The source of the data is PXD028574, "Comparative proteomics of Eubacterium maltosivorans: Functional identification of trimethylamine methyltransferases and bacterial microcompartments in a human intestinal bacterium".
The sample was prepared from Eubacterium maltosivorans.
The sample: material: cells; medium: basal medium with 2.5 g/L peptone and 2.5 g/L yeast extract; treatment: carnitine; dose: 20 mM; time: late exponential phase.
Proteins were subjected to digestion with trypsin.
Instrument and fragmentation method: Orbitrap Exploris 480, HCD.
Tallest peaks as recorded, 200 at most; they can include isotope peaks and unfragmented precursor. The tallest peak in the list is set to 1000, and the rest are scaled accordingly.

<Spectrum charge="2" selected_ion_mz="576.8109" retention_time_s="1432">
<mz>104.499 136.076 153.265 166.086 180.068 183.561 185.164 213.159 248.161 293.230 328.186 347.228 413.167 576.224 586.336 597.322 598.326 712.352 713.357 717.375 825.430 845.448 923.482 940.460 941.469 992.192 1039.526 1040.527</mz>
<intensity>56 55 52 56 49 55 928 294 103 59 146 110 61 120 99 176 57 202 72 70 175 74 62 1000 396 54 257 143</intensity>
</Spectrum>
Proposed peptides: {"IVDIDSYVTK": "99%"}
Monoisotopic mass: 1151.6074 Da | Explained intensity: 83% | Species: Eubacterium maltosivorans
Ions assigned: {"248.161": "y2", "347.228": "y3", "597.322": "y5", "712.352": "y6", "825.430": "y7", "940.460": "y8", "1039.526": "y9", "213.159": "b2", "328.186": "b3", "185.164": "a2", "136.076": "imm(Y)", "598.326": "y5 iso1", "713.357": "y6 iso1", "941.469": "y8 iso1", "1040.527": "y9 iso1"}